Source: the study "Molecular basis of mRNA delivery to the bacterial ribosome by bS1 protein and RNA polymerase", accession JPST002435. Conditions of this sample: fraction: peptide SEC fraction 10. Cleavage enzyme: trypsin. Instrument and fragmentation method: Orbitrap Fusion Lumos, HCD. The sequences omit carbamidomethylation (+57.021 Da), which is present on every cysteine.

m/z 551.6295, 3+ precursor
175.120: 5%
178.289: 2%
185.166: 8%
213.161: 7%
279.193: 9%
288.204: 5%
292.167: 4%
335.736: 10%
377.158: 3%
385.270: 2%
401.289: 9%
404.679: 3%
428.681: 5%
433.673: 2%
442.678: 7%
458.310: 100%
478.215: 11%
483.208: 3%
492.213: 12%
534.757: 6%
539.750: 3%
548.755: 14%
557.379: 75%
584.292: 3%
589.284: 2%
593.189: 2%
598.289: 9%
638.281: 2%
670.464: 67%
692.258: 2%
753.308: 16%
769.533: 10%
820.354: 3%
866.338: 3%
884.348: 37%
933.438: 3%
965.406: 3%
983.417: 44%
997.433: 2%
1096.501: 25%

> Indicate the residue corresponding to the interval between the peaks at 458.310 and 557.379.
Observed difference: 99.069. Matching residue: valine (V). Residue mass: 99.068.

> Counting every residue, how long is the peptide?
Number of residues: 15.

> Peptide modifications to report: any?
No, none to report.

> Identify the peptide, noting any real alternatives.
{"YKDSGSDMVLVGLLR": "near certain, 99%"}

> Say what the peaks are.
y4 458.310, y5 557.379, y6 670.464, b9 983.417, b8 884.348, b10 1096.501, b7 753.308, b10++ 548.755, b9++ 492.213, y6++ 335.736, y7 769.533, y3 401.289, b11++ 598.289, y5++ 279.193, int(VL-CO) 185.166, int(VL) 213.161, b8++ 442.678, y1 175.120, y2 288.204, b2 292.167, b9-H2O++ 483.208, b7++ 377.158, b8-H2O 866.338, b9-H2O 965.406, b10-H2O++ 539.750, y7++ 385.270, b11-H2O++ 589.284, b6 638.281, b8-H2O++ 433.673

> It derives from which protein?
Hypoxanthine phosphoribosyltransferase (hpt, P0A9M2), residues 29 to 43.

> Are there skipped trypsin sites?
The sequence shows 1: after K2.

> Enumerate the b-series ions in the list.
b2, b6, b7, b8, b9, b10 and b11.